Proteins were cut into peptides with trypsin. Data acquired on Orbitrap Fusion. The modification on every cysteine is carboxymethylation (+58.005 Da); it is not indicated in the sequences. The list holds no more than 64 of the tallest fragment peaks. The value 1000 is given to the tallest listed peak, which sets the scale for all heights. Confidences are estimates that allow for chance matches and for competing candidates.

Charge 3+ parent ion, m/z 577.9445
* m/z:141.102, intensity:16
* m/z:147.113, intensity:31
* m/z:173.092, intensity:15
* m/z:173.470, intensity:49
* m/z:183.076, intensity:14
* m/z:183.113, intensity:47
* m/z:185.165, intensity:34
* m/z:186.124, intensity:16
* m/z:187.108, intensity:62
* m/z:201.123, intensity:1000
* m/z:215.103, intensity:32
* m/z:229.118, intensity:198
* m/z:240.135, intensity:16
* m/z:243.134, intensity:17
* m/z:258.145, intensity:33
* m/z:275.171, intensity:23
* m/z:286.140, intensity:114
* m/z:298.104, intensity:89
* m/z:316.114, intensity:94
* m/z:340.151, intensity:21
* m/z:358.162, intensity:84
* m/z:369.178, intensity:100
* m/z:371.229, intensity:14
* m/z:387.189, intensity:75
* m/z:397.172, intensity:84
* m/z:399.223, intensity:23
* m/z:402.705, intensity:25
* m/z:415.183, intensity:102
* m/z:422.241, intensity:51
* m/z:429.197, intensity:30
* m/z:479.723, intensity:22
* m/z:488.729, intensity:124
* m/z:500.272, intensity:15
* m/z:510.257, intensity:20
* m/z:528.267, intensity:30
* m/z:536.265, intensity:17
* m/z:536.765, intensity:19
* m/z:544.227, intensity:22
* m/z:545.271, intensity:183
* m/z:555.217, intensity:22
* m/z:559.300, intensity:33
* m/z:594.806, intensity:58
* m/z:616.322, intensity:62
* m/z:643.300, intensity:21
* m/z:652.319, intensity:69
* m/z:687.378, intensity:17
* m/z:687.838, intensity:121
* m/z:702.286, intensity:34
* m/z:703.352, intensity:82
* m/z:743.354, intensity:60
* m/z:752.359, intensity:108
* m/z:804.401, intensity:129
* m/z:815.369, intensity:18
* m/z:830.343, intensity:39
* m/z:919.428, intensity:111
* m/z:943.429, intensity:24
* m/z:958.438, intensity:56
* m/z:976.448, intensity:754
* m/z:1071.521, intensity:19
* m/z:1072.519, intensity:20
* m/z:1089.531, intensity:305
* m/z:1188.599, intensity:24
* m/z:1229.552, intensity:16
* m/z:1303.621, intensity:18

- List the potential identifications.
  DLEADVIGDTSGHFQK
P(correct): 99%

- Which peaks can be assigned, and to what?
  201.123 → a2
976.448 → y9
1089.531 → y10
229.118 → b2
545.271 → y10++
804.401 → y7
488.729 → y9++
687.838 → y13++
286.140 → int ADV
919.428 → y8
752.359 → y14++
415.183 → int EADV
316.114 → int EAD
298.104 → int EAD-H2O
358.162 → b3
703.352 → y6
387.189 → int IGDT
652.319 → y12++
616.322 → y5
187.108 → int DV-CO
743.354 → y14-H2O++
594.806 → y11++
958.438 → y9-H2O
422.241 → y3
559.300 → y4
258.145 → y2-NH3
215.103 → int DV
147.113 → y1
429.197 → b4
402.705 → y7++
1188.599 → y11
399.223 → int ADVI
275.171 → y2
544.227 → b5
479.723 → y9-H2O++
643.300 → b6
340.151 → b3-H2O
1072.519 → y10-H2O iso1
536.765 → y10-H2O++ iso1
1071.521 → y10-H2O
1303.621 → y12
536.265 → y10-H2O++
243.134 → int LE

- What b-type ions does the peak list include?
  b2, b3, b4, b5 and b6.

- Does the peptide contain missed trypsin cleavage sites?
  The peptide contains none.